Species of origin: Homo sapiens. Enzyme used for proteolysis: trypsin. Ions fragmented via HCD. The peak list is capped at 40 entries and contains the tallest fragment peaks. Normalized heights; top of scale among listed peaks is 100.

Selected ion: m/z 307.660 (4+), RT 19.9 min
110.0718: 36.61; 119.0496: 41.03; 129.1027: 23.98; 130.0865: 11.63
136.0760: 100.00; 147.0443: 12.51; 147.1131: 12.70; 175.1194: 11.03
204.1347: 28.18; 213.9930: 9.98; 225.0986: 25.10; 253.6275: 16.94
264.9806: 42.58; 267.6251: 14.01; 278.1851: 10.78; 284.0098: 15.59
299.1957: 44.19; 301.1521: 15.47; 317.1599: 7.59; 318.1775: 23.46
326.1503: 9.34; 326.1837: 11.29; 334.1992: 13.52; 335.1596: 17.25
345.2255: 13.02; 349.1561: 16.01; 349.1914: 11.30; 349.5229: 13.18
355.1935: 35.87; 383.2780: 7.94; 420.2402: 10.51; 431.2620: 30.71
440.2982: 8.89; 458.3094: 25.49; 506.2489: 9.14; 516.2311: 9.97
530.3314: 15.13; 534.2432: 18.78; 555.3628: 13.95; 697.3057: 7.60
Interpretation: YSHTAHVLNGK with an M+1 precursor
Estimated confidence: 90%
Mods: none
Calculated mass: 1225.6204 Da
From protein: tRNA wybutosine-synthesizing protein 4 (LCMT2, O60294)
Species: Homo sapiens
Measured neutral mass: 1226.611 Da (M+1 peak)
Matched peaks:
110.0718: 36.61 = immonium H; 119.0496: 41.03 = ?; 129.1027: 23.98 = y1-H2O+; 130.0865: 11.63 = y1-NH3+
136.0760: 100.00 = immonium Y; 147.0443: 12.51 = ?; 147.1131: 12.70 = y1+; 175.1194: 11.03 = ?
204.1347: 28.18 = y2+; 213.9930: 9.98 = ?; 225.0986: 25.10 = int. SH; 253.6275: 16.94 = ?
264.9806: 42.58 = ?; 267.6251: 14.01 = ?; 278.1851: 10.78 = ?; 284.0098: 15.59 = ?
299.1957: 44.19 = ?; 301.1521: 15.47 = y3-NH3+; 317.1599: 7.59 = ?; 318.1775: 23.46 = y3+
326.1503: 9.34 = ?; 326.1837: 11.29 = y9+++; 334.1992: 13.52 = y6++; 335.1596: 17.25 = ?
345.2255: 13.02 = ?; 349.1561: 16.01 = b6++; 349.1914: 11.30 = ?; 349.5229: 13.18 = ?
355.1935: 35.87 = y10+++; 383.2780: 7.94 = ?; 420.2402: 10.51 = y8++; 431.2620: 30.71 = y4+
440.2982: 8.89 = ?; 458.3094: 25.49 = ?; 506.2489: 9.14 = ?; 516.2311: 9.97 = ?
530.3314: 15.13 = y5+; 534.2432: 18.78 = ?; 555.3628: 13.95 = ?; 697.3057: 7.60 = b6+